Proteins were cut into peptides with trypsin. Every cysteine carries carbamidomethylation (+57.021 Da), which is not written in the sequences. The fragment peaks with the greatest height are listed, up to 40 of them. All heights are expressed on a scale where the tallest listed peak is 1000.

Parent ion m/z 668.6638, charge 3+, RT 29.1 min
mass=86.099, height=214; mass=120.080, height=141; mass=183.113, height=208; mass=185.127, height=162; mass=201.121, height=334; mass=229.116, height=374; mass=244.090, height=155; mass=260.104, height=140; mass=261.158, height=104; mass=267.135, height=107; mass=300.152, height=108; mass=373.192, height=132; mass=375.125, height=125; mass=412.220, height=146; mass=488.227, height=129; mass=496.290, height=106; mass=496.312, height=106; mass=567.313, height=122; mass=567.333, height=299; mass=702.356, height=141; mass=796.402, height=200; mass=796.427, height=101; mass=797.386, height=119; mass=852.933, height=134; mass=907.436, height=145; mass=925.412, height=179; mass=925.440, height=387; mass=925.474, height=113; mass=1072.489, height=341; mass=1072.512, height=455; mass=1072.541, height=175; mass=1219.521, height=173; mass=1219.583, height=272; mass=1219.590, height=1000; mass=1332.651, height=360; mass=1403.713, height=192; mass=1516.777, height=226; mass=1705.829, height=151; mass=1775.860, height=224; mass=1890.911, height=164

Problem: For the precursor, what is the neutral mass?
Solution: In daltons, 2002.970, from (m/z − 1.00728) × 3.

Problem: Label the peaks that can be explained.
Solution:
m/z 86.099: immonium L/I
m/z 120.080: immonium F
m/z 185.127: int. LA
m/z 201.121: a2
m/z 229.116: b2
m/z 244.090: int. EN
m/z 260.104: int. AGM
m/z 261.158: int. IF
m/z 300.152: b3
m/z 496.290: y4
m/z 567.333: y5
m/z 702.356: y12²⁺
m/z 796.402: y7
m/z 852.933: y15²⁺
m/z 907.436: y8-H2O
m/z 925.440: y8
m/z 1072.512: y9
m/z 1219.583: y10
m/z 1332.651: y11
m/z 1403.713: y12
m/z 1516.777: y13
m/z 1775.860: y16
m/z 1890.911: y17

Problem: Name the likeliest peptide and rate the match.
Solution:
1. LDAGMLAIFFENDAHALR (high)

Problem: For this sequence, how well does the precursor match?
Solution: Error -11.9 ppm vs. calculated m/z 668.6718.

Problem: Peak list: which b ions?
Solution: b2 and b3.

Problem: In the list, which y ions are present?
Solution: y4, y5, y7, y8, y9, y10, y11, y12, y13, y15, y16 and y17.